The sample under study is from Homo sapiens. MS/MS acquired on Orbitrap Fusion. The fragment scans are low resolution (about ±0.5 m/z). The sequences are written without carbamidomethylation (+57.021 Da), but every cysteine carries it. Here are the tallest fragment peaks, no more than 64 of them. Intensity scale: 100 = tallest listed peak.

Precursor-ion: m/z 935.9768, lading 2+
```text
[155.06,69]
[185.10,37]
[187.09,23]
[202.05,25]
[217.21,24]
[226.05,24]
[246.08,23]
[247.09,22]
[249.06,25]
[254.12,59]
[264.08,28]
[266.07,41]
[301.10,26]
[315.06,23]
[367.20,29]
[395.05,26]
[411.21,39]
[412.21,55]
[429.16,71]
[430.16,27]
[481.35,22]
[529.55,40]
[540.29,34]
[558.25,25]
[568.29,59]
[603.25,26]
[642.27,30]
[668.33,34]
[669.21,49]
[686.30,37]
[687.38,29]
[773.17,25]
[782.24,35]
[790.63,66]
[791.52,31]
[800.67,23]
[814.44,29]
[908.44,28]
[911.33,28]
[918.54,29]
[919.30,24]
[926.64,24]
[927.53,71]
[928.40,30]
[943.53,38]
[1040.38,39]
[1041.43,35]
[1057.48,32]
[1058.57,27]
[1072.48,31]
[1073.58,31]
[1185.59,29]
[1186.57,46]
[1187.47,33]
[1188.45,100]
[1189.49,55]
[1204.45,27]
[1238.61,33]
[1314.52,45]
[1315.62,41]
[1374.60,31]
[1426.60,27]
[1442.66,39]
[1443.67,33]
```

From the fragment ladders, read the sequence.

The neutral mass calculated from the precursor m/z 935.9768 and charge 2+ is 1869.939 Da.

Reading the y ions from the C-terminus, with water plus a proton (19.018) as the start:
y ion 155.06: +136.04 = an unresolved gap
y ion 254.12: +99.06 = V
y ion 367.20: +113.08 = L/I
y ion 481.35: +114.15 = N
y ion 568.29: +86.94 = S
y ion 814.44: +246.15 = a gap that may be D + M, or F + V, or M(+15.99) + V (this step gives no order)
y ion 943.53: +129.09 = E
y ion 1072.48: +128.95 = E
y ion 1185.59: +113.11 = L/I
y ion 1314.52: +128.93 = E
y ion 1442.66: +128.14 = K/Q
Mass difference, last y ion to MH+: 428.29 = an unresolved gap

From a start of one proton (1.007), the b ions read from the N-terminal end:
b ion 429.16: +428.15 = an unresolved gap
b ion 686.30: +257.14 = a gap that may be A + W, or C(+57.02) + P, or E + K/Q, or R + T (this step gives no order)
b ion 928.40: +242.10 = a gap that may be E + L/I, or K/Q + N (this step gives no order)
b ion 1057.48: +129.08 = E
b ion 1204.45: +146.97 = F

Across the two ladders, b 1204.45 to the complement of y 568.29: 99.21 = V

From these steps alone: {428.15}(K/Q)ELEEFVSNLV{136.04}. I and L are not distinguished.

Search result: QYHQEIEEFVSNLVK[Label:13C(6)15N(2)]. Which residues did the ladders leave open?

QYH accounts for the 428.15 gap (calc. 428.181).
K[Label:13C(6)15N(2)] accounts for the 136.04 gap (calc. 136.109).
Whole peptide: calculated 1869.935 Da, measured 1869.939.

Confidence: very high
Interpreted peaks: 155.06 = y1, 254.12 = y2, 264.08 = a2, 367.20 = y3, 411.21 = b3-H2O, 429.16 = b3, 430.16 = b3+i, 481.35 = y4, 568.29 = y5, 669.21 = b5-NH3, 686.30 = b5, 782.24 = b6-NH3, 790.63 = y13(2+), 814.44 = y7, 911.33 = b7-NH3, 928.40 = b7, 943.53 = y8, 1040.38 = b8-NH3, 1057.48 = b8, 1058.57 = b8+i, 1072.48 = y9, 1185.59 = y10, 1204.45 = b9, 1314.52 = y11, 1315.62 = y11+i, 1442.66 = y12, 1443.67 = y12+i